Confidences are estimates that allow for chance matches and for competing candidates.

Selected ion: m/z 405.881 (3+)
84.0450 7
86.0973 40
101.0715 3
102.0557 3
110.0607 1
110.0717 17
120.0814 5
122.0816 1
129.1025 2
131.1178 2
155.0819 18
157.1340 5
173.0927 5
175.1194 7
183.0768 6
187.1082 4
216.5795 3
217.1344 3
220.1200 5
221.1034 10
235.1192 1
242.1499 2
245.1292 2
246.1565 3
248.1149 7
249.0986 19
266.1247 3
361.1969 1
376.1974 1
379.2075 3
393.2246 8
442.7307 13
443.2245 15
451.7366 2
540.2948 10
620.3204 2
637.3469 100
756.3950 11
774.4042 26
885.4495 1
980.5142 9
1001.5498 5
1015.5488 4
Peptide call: EALQHPFFAR [confident]
Formula: C57H82N16O14; Monoisotopic mass: 1214.6196 Da; Explained intensity: 70%; Bonds covered: 8 of 9; From protein: Dual specificity protein kinase CLK2 (CLK2, P49760); Protein positions: 472-481; Measured neutral mass: 1214.621 Da; Order not shown by the fragments: E1-A2
Peak assignments: 84.0450 E-H2O immonium | 86.0973 L/I immonium | 101.0715 Q immonium | 102.0557 a1+ | 110.0717 H immonium | 120.0814 F immonium | 173.0927 a2+ | 175.1194 y1+ | 183.0768 b2-H2O+ | 217.1344 int. PF-CO | 235.1192 int. HP | 242.1499 int. LQ | 245.1292 int. PF | 246.1565 y2+ | 266.1247 int. QH | 376.1974 y3-NH3+ | 379.2075 int. LQH | 393.2246 y3+ | 443.2245 y7-NH3++ | 451.7366 y7++ | 540.2948 y4+ | 620.3204 y5-NH3+ | 637.3469 y5+ | 774.4042 y6+ | 1015.5488 y8+

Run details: Derived from Homo sapiens. The sample: extract: MHC class I immunoprecipitated peptides. Enzyme field: none; sample not digested. Measurements were performed with orbitrap as the instrument.